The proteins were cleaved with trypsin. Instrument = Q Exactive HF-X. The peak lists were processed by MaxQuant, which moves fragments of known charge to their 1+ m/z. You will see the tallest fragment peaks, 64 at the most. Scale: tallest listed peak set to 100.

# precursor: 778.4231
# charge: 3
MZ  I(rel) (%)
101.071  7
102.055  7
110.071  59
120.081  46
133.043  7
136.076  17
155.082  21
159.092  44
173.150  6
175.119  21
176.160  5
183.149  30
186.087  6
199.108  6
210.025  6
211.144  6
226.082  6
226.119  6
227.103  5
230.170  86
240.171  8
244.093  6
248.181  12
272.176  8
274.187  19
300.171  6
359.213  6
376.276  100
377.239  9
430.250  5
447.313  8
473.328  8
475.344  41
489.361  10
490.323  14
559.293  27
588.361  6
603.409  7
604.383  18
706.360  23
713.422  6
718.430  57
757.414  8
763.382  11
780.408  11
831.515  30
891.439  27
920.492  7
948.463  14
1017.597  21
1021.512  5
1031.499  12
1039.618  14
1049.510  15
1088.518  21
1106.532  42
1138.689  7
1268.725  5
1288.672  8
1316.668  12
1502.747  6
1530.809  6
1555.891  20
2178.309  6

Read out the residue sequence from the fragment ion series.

From precursor m/z 778.4231 and charge 3+, the neutral mass comes to 2332.247 Da.

Take water plus a proton (19.018) as the start and read the y series from the C-terminus:
y1 376.276: +357.258 = K(+229.16)
y2 475.344: +99.068 = V
y3 604.383: +129.039 = E
y4 718.430: +114.047 = N
y5 831.515: +113.085 = L/I
y6 1017.597: +186.082 = W
Intact peptide (MH+) less the final y ion: 1315.66 = residues left unassigned

The b ladder begins at 1.007 (a proton) and is read from the N-terminus:
b1 359.213: +358.206 = E with the terminal +229.16
b2 430.250: +71.037 = A
b3 559.293: +129.043 = E
b4 706.360: +147.067 = F
b5 763.382: +57.022 = G
b6 891.439: +128.057 = Q
b7 948.463: +57.024 = G
b8 1049.510: +101.047 = T
b9 1106.532: +57.022 = G
b11 1316.668: +210.136 = a gap (could be L/I + P, in either order)
b12 1502.747: +186.079 = W

Combined: [TMT6plex]-EAEFGQGTG<gap 210.136>WLNEVK[TMT6plex]. These steps give only the mass of each gap. Any L could be I.

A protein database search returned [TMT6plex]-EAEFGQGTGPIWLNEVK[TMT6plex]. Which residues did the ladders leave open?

210.136 = PI (calculated 210.137)
Peptide mass: 2332.247 Da (calculated).

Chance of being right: 99%
Fragment matches: 376.276 -> y1, 475.344 -> y2, 604.383 -> y3, 718.430 -> y4, 831.515 -> y5, 1017.597 -> y6, 359.213 -> b1, 430.250 -> b2, 559.293 -> b3, 706.360 -> b4, 763.382 -> b5, 891.439 -> b6, 948.463 -> b7, 1049.510 -> b8, 1106.532 -> b9, 1316.668 -> b11, 1502.747 -> b12, 1031.499 -> b8-H2O, 1088.518 -> b9-H2O, 1021.512 -> a8, 1288.672 -> a11, 155.082 -> int GP, 183.149 -> int PI-CO, 186.087 -> int GQ, 211.144 -> int PI, 226.082 -> int NE-H2O, 244.093 -> int NE, 272.176 -> int IW-CO, 300.171 -> int IW, 101.071 -> Q immonium, 102.055 -> E immonium, 120.081 -> F immonium, 159.092 -> W immonium, 230.170 -> whole tag